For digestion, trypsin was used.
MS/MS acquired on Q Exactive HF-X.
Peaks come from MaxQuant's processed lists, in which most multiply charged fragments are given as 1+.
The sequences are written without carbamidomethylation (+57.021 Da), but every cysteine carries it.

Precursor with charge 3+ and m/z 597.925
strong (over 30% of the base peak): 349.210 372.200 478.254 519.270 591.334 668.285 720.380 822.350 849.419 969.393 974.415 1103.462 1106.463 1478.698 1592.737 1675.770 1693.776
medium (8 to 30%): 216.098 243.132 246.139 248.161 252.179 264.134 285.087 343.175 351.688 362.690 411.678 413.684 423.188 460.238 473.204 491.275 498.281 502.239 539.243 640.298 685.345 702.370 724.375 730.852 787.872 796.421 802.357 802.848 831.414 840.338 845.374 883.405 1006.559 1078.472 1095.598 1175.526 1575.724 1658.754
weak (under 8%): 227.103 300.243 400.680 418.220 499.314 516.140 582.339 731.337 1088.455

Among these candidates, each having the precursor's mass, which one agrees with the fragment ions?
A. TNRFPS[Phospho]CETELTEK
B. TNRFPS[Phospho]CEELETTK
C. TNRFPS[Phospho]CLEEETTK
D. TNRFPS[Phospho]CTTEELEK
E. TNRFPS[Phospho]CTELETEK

Best fit: B
Matched fragment ions of the b and y series: 5 for A, 9 for B, 7 for C, 4 for D and 4 for E.

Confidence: confident, 99%
What each peak is: 216.10 b2, 248.16 y2, 343.18 b6-H3PO4++, 349.21 y3, 351.69 y6-H2O++, 372.20 b3, 418.22 int. NRF, 423.19 b7-H3PO4++, 460.24 y4-H2O, 478.25 y4, 491.28 a4, 502.24 b4-NH3, 519.27 b4, 591.33 y5, 685.35 b6-H3PO4, 702.37 y6-H2O, 720.38 y6, 831.41 y7-H2O, 845.37 b7-H3PO4, 849.42 y7, 974.42 b8-H3PO4, 1078.47 y9-H3PO4, 1103.46 b9-H3PO4, 1175.53 y10-H3PO4, 1478.70 y12-H3PO4, 1592.74 y13-H3PO4